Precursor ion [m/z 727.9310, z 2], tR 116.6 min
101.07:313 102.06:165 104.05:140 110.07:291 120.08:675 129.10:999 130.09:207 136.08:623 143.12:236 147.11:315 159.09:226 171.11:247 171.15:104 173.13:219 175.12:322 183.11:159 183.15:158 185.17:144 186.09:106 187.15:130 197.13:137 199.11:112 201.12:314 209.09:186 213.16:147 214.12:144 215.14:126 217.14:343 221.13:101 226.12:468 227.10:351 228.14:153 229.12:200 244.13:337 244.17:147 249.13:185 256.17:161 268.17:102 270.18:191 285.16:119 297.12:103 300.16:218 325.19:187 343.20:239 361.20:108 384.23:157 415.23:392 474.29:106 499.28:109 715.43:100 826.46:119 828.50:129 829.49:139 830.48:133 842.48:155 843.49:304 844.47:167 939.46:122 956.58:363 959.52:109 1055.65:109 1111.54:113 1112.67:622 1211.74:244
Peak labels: 175.12 y1 | 361.20 y2 | 474.29 y3 | 715.43 y5 | 843.49 y6 | 956.58 y7 | 1055.65 y8 | 1112.67 y9 | 1211.74 y10 | 244.13 b2 | 343.20 b3 | 826.46 y6-NH3 | 226.12 b2-H2O | 227.10 b2-NH3 | 325.19 b3-H2O | 256.17 internal VGV | 270.18 internal GVL | 101.07 Q immonium | 159.09 W immonium
Call: DKVGVLQQILWR, confident, 99%
Modifications: none | Formula: C67H111N19O17 | Calculated mass: 1453.8405 Da | Precursor mass error: +4.7 ppm | Share of listed intensity explained: 34% | Backbone bonds with an ion: 9 of 11 | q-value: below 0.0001 | Source protein: V-type proton ATPase subunit a (VPH1, Q59R99) | Protein positions: 190-201 | Stretches of unproven order: D1-K2, Q8-I9

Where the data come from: Taxon: Candida albicans. Protein digestion was performed with trypsin. Note that the data were acquired on LTQ Orbitrap Elite with HCD fragmentation.